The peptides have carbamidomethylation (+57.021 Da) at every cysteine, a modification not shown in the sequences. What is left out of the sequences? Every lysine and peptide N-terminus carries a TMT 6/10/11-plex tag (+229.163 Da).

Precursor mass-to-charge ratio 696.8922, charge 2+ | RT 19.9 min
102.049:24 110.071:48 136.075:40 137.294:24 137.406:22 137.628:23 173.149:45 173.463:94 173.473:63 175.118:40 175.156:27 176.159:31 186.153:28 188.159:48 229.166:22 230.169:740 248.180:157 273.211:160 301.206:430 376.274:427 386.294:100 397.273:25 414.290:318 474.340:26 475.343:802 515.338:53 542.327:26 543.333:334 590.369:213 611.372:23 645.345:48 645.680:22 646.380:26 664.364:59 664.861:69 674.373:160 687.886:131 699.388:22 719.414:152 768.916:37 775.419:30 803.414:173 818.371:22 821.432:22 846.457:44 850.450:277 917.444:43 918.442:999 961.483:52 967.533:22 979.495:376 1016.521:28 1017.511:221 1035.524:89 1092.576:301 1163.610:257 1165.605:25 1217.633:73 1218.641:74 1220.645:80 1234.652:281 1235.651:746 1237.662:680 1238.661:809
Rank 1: AIEMEDVK, near certain
Elemental formula: C55[13C]8H107N11[15N]2O19S | Calculated mass: 1391.7736 Da | Matched intensity: 60% | From protein: AP-1 complex subunit mu-1-like protein (CTHT_0050630, G0SD31) | Residues: 230-237 | Species: Chaetomium thermophilum | Measured neutral mass: 1391.770 Da | Residues the ladder does not order: none
Annotated peaks: b6 at 918.442; y2 at 475.343; cleaved tag at 230.169; b1 at 301.206; y1 at 376.274; y6 at 979.495; b3 at 543.333; b2 at 414.290; y7 at 1092.576; y5 at 850.450; b7 at 1017.511; y3 at 590.369; b5 at 803.414; b4 at 674.373; a1 at 273.211; y4 at 719.414; p-H2O^2+ at 687.886; a2 at 386.294; a3 at 515.338; y6-H2O at 961.483; a5 at 775.419; a4 at 646.380

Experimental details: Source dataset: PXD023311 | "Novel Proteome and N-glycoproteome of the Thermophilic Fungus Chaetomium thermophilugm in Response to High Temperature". Organism of origin: Thermochaetoides thermophila. The sample: strain: CGMCC 3.17990; material: mycelium; medium: CCM medium; time: 3 days growth; temperature: 30, 50 and 55 °C mixed in one TMT set; fraction: 7. Protease for the digest: trypsin. Instrument = Q Exactive Plus; fragmentation = HCD.